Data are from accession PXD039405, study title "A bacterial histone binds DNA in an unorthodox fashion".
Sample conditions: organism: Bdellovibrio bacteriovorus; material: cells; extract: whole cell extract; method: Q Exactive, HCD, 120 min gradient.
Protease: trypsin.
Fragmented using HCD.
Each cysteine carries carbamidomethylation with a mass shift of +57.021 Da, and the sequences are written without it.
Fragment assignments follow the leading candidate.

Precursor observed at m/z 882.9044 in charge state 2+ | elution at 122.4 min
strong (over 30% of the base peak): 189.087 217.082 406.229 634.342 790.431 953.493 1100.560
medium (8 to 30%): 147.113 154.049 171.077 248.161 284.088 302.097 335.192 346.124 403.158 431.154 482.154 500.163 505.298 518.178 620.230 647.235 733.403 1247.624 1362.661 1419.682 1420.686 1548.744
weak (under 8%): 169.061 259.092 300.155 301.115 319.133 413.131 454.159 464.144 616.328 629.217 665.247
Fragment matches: {"147.11": "y1 +K", "248.16": "y2 +T", "335.19": "y3 +S", "406.23": "y4 +A", "505.30": "y5 +V", "634.34": "y6 +E", "733.40": "y7 +V", "790.43": "y8 +G", "953.49": "y9 +Y", "1100.56": "y10 +F", "1247.62": "y11 +F", "1362.66": "y12 +N[+0.9840]", "1419.68": "y13 +G", "217.08": "b2 +SE", "346.12": "b3 +E", "518.18": "b5 +GN[+0.9840]", "665.25": "b6 +F", "616.33": "y6-18", "500.16": "b5-18", "647.24": "b6-18", "189.09": "a2", "259.09": "internal-EE", "284.09": "internal-EGN[+0.9840]-18", "300.16": "internal-EVA", "302.10": "internal-EGN[+0.9840]", "1420.69": "y13 13C"}
Proposed peptide: SEEGN[+0.9840]FFYGVEVASTK [almost certain, 99%]
Modified residues: deamidation on N5 | Mass error: +3.0 ppm | Intensity explained: 87% | Organism: Bdellovibrio bacteriovorus | Measured neutral mass: 1763.794 Da